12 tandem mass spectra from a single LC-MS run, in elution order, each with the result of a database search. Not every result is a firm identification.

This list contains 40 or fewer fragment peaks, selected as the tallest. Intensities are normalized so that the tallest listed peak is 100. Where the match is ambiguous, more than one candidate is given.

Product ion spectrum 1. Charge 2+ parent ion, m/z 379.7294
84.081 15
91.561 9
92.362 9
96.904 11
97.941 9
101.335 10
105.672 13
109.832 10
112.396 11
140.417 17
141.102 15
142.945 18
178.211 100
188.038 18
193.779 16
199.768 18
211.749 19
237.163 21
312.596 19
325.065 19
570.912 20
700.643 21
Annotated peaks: no assignments
Proposed sequence: no confident match

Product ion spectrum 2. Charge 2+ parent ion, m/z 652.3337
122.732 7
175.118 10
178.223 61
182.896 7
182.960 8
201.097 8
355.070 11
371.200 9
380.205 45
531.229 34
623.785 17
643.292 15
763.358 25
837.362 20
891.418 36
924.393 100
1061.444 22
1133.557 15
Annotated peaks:
y1: 175.118
y7: 763.358
y8: 891.418
y9: 1133.557
Proposed sequence: AVK(+114.04)QGESEVSR
Est. probability: 0.90
Not ruled out: -

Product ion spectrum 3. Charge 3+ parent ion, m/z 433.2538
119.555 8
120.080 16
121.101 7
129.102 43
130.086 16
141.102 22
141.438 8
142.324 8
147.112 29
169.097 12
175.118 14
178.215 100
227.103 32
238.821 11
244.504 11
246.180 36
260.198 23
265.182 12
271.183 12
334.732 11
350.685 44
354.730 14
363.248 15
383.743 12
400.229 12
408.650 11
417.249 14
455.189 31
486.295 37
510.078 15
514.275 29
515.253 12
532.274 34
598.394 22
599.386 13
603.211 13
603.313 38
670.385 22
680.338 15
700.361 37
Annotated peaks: no assignments
Proposed sequence: unidentified

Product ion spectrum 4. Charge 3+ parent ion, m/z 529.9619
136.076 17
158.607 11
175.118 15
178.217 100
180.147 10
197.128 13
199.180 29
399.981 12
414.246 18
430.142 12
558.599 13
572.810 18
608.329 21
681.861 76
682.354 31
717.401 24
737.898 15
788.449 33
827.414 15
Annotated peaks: no assignments
Proposed sequence: no reliable match

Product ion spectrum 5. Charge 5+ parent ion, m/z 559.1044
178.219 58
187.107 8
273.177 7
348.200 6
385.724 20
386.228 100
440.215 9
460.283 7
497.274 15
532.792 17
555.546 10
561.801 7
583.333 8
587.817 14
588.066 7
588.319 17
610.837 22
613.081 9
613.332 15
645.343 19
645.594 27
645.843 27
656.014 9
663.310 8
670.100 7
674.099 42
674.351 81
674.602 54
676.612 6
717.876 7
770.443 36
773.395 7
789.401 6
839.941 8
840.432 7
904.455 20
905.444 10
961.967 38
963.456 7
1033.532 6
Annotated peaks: no assignments
Proposed sequence: no peptide assigned

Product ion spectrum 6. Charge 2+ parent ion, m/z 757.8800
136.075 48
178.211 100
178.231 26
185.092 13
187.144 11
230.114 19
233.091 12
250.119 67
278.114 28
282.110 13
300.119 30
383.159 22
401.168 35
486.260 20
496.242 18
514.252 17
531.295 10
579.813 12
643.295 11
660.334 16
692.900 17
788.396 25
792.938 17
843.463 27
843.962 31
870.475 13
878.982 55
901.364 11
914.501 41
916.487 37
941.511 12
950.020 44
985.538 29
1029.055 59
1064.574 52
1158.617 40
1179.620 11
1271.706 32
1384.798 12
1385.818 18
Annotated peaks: no assignments
Proposed sequence: no peptide assigned

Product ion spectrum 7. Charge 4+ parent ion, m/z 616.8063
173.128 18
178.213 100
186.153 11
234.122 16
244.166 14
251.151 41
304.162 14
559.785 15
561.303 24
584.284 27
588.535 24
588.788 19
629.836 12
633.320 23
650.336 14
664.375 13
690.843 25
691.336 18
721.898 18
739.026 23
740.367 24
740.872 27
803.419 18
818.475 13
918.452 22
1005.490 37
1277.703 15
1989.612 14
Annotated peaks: no assignments
Proposed sequence: not identified

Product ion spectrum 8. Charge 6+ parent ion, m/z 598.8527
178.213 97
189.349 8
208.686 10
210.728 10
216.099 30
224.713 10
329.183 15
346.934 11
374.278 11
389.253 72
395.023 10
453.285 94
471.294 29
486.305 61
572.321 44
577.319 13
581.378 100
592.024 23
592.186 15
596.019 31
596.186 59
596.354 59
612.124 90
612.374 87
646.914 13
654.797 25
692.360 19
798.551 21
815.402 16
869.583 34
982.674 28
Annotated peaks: no assignments
Proposed sequence: not identified

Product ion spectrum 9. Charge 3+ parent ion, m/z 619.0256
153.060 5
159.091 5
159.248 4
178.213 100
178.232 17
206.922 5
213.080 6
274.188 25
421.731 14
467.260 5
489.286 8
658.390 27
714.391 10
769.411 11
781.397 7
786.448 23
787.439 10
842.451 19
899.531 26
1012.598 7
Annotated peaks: no assignments
Proposed sequence: no reliable match

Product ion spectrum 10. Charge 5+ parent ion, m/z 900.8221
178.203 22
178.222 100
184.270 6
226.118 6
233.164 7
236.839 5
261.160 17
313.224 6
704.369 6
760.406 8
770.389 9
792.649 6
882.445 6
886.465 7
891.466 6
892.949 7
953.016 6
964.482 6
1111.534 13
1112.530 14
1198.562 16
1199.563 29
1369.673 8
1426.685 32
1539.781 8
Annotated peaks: no assignments
Proposed sequence: no reliable match

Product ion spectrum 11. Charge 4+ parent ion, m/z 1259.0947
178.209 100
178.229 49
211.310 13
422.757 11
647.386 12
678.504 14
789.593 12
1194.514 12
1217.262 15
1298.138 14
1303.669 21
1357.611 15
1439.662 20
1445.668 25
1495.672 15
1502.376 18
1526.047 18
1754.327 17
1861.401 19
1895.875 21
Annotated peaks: no assignments
Proposed sequence: none found

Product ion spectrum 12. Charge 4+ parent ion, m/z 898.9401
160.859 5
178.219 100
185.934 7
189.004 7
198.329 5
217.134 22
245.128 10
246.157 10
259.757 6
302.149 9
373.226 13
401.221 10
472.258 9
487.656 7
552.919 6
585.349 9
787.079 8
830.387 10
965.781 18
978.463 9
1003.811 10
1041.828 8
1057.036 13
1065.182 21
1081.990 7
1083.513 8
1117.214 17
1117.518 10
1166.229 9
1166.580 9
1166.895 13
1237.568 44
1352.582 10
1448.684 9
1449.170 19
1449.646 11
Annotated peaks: no assignments
Proposed sequence: unassigned

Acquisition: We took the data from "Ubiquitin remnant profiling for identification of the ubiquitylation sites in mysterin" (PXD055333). The sample analysed here came from Homo sapiens. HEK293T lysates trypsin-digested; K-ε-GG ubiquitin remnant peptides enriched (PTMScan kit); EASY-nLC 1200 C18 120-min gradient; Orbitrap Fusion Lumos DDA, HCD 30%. The sample: strain: HEK293T; material: cells; genotype: mysterin RING finger and RZ finger mutant (H4014N/H4509A) overexpression; extract: K-ε-GG ubiquitin remnant peptide enrichment. Proteolysis: trypsin. Instrument: Orbitrap Fusion Lumos; fragmentation: HCD.